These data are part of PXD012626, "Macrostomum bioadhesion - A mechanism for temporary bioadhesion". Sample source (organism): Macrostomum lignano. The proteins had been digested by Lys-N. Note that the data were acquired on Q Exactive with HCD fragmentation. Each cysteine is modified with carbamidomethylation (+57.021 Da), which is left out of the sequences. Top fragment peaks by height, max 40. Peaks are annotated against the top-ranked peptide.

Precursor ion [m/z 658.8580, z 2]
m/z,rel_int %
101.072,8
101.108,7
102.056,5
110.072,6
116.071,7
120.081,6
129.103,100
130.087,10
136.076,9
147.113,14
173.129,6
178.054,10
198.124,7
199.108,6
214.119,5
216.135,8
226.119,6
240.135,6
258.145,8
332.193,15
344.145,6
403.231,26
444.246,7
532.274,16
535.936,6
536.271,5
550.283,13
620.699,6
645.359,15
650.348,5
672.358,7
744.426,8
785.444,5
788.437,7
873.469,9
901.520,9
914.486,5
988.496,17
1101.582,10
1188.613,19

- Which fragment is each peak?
  y1 +K (147.113), y3 +GQ (332.193), y4 +A (403.231), y5 +E (532.274), y6 +I (645.359), y7 +V (744.426), y8 +E (873.469), y9 +D (988.496), y10 +I (1101.582), y11 +S (1188.613), b2 +KS (216.135), b4 +ID (444.246), b6 +EV (672.358), b7 +I (785.444), b8 +E (914.486), y1-H2O (129.103), y1-NH3 (130.087), y2-NH3 (258.145), b2-H2O (198.124), b2-NH3 (199.108), a1 (101.108), parent-NH3++ (650.348), internal DEV (344.145), imm Q (101.072), imm E (102.056)

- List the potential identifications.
  - KSIDEVIEAGQK | 0.99

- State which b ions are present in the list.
  b2, b4, b6, b7 and b8.